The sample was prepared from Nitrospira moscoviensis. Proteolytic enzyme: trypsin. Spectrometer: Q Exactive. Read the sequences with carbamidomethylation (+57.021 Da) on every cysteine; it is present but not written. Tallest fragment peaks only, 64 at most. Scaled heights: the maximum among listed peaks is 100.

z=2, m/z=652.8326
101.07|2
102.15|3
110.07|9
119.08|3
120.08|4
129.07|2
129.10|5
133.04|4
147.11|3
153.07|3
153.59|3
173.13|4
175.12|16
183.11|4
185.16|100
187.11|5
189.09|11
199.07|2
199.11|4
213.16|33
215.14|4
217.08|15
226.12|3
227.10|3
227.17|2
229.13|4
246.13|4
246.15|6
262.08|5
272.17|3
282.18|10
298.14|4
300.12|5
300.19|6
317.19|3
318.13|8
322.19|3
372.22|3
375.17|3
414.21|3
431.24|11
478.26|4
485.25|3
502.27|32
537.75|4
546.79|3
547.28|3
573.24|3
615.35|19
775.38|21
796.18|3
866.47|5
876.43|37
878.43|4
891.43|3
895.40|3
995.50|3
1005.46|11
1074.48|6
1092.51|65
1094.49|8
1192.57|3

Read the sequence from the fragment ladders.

The precursor ion (m/z 652.8326, charge 2+) has a neutral mass of 1303.651 Da.

The y series goes from the C-terminus, and its starting value is water plus a proton (19.018):
y1 175.12: +156.10 = R
y2 246.15: +71.03 = A
y3 317.19: +71.04 = A
y4 431.24: +114.05 = N
y5 502.27: +71.03 = A
y6 615.35: +113.08 = L/I
y7 775.38: +160.03 = C(+57.02)
y8 876.43: +101.05 = T
y10 1092.51: +216.08 = a gap, perhaps D + T, or E + S
What remains between the final y ion and the whole peptide (MH+)? 212.15 = a gap, perhaps L/I + V

Reading the b ions from the N-terminus, with a proton (1.007) as the start:
b2 213.16: +212.15 = a gap, perhaps L/I + V
b3 300.19: +87.03 = S

Joining the ladders at b 300.19 and y 876.43: 129.05 = E

Combined: [gap 212.15]SETCLANAAR. These steps give only the mass of each gap. Leu and Ile weigh the same, so both are written L.

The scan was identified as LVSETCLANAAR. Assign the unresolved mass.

LV accounts for the 212.15 gap (calc. 212.152).
Whole peptide: calculated 1303.655 Da, measured 1303.651.

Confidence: 0.99
Peak labels: [(133.04, "imm C(cam)"), (175.12, "y1+"), (185.16, "a2+"), (187.11, "int. VS"), (189.09, "int. SE-CO"), (199.07, "int. SE-H2O"), (213.16, "b2+"), (217.08, "int. SE"), (229.13, "y2-NH3+"), (246.15, "y2+"), (262.08, "int. TC"), (282.18, "b3-H2O+"), (300.12, "int. SET-H2O"), (300.19, "b3+"), (317.19, "y3+"), (318.13, "int. SET"), (375.17, "int. TCL"), (414.21, "y4-NH3+"), (431.24, "y4+"), (485.25, "y5-NH3+"), (502.27, "y5+"), (537.75, "y10-H2O++"), (615.35, "y6+"), (775.38, "y7+"), (876.43, "y8+"), (1092.51, "y10+")]